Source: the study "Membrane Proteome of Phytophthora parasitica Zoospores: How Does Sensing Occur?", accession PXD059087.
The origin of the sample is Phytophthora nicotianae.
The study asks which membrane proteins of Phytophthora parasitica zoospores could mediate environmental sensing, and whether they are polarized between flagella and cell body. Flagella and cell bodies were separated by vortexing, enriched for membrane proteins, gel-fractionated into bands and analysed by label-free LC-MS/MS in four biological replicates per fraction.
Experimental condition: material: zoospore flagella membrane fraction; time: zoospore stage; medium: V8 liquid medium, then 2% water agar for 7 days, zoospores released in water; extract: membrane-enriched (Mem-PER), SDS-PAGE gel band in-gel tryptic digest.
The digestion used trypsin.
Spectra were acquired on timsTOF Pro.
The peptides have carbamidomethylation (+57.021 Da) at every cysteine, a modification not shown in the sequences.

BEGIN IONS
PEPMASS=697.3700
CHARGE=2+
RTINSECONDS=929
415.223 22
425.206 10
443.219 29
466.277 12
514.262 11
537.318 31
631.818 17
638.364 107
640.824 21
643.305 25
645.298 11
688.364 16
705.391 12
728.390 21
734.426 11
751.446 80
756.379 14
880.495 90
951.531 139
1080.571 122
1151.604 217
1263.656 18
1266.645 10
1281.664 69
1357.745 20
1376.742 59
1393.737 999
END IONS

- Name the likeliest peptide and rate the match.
  1) LEAEAEITAYRK (99%)

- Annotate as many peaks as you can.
  415.223 → a4
425.206 → b4-H2O
443.219 → b4
466.277 → y3
537.318 → y4
631.818 → y11-H2O++
638.364 → y5
640.824 → y11++
643.305 → b6
688.364 → parent-H2O++
734.426 → y6-NH3
751.446 → y6
756.379 → b7
880.495 → y7
951.531 → y8
1080.571 → y9
1151.604 → y10
1393.737 → parent

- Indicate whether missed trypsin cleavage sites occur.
  1: after R11.